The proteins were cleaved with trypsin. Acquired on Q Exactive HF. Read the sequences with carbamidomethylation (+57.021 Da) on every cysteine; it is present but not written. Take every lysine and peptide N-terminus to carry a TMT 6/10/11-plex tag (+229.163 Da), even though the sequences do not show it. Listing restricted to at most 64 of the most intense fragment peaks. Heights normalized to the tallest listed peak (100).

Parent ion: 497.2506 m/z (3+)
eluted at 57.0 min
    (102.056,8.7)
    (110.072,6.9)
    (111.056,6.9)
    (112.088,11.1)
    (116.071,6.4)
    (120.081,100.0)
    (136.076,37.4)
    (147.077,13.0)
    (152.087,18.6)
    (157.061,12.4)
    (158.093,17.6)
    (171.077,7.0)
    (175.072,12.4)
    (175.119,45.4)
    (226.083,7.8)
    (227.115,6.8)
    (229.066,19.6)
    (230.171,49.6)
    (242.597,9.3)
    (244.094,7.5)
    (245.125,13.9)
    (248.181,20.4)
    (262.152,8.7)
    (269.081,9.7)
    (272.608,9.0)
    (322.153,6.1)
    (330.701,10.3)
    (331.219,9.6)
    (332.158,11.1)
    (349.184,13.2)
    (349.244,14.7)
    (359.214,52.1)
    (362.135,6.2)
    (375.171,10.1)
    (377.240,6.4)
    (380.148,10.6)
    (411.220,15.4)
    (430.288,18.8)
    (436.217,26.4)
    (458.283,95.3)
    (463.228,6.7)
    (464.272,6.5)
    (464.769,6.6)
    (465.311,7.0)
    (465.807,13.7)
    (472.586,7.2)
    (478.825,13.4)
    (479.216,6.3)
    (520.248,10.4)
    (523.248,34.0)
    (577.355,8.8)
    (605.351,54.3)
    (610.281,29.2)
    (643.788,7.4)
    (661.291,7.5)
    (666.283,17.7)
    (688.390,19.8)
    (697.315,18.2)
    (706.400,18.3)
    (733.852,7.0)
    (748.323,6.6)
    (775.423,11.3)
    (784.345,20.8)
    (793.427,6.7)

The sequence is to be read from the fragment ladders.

Precursor: m/z 497.2506; charge: 3+; neutral mass: 1488.730 Da.

y series, read from the C-terminus, starting from water plus a proton (19.018):
y1 175.119: +156.101 = R
y2 262.152: +87.033 = S
y3 349.184: +87.032 = S
y4 436.217: +87.033 = S
y5 523.248: +87.031 = S
y6 610.281: +87.033 = S
y7 697.315: +87.034 = S
y8 784.345: +87.030 = S
From the final y ion to the full peptide (MH+): 705.39 = an unread stretch

Starting from a proton (1.007), the b series reads from the N-terminus:
b1 359.214: +358.207 = E with the terminal +229.16
b2 458.283: +99.069 = V
b3 605.351: +147.068 = F
b4 706.400: +101.049 = T
b5 793.427: +87.027 = S

The spectrum is assigned to EVFTSSSSSSSR, calculated mass 1488.726 Da.

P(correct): 0.99
Annotation: 102.056 immonium E | 112.088 immonium R-NH3 | 120.081 immonium F | 147.077 internal SS-CO | 157.061 internal SS-H2O | 158.093 y_1-NH3 | 175.072 internal SS | 175.119 y_1 | 230.171 intact tag | 245.125 y_2-NH3 | 262.152 y_2 | 331.219 a_1 | 332.158 y_3-NH3 | 349.184 y_3 | 359.214 b_1 | 430.288 a_2 | 436.217 y_4 | 458.283 b_2 | 523.248 y_5 | 577.355 a_3 | 605.351 b_3 | 610.281 y_6 | 688.390 b_4-H2O | 697.315 y_7 | 706.400 b_4 | 775.423 b_5-H2O | 784.345 y_8 | 793.427 b_5